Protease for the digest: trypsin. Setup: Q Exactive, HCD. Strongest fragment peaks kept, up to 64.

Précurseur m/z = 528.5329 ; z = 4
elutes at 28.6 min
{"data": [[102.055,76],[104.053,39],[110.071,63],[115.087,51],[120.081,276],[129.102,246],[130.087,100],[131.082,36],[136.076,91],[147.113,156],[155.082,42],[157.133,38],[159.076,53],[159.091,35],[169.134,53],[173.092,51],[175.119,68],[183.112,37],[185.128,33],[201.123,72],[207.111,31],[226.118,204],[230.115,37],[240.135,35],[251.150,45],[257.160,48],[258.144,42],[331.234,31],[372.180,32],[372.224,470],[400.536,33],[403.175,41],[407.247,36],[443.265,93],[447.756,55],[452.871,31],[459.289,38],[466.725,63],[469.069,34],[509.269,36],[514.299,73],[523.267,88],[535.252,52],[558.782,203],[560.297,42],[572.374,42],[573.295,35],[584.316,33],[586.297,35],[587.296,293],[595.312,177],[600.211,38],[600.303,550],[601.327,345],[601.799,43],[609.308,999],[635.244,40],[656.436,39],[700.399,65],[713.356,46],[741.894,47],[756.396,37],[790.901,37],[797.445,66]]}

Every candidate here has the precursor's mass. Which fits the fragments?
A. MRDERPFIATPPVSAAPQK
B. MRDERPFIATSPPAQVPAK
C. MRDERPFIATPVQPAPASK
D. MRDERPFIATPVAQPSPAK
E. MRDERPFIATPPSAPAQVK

It is A, MRDERPFIATPPVSAAPQK.

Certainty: near certain
Marked peaks: b10 2+ at 609.308; b10-H2O 2+ at 600.303; y3 at 372.224; y6 at 601.327; immonium F at 120.081; y1-H2O at 129.102; int. PQ at 226.118; b9 2+ at 558.782; y1 at 147.113; y1-NH3 at 130.087; y4 at 443.265; b8 2+ at 523.267; immonium E at 102.055; y5 at 514.299; y8 at 797.445; y7 at 700.399; b7 2+ at 466.725; y9 2+ at 447.756; int. SA at 159.076; int. AT at 173.092; y2-H2O at 257.160; y2-NH3 at 258.144; int. AT-H2O at 155.082; b3 at 403.175; immonium M at 104.053; int. IA-CO at 157.133; b5 3+ at 230.115; b14-NH3 2+ at 790.901; int. SA-CO at 131.082; int. AAP at 240.135; int. IA at 185.128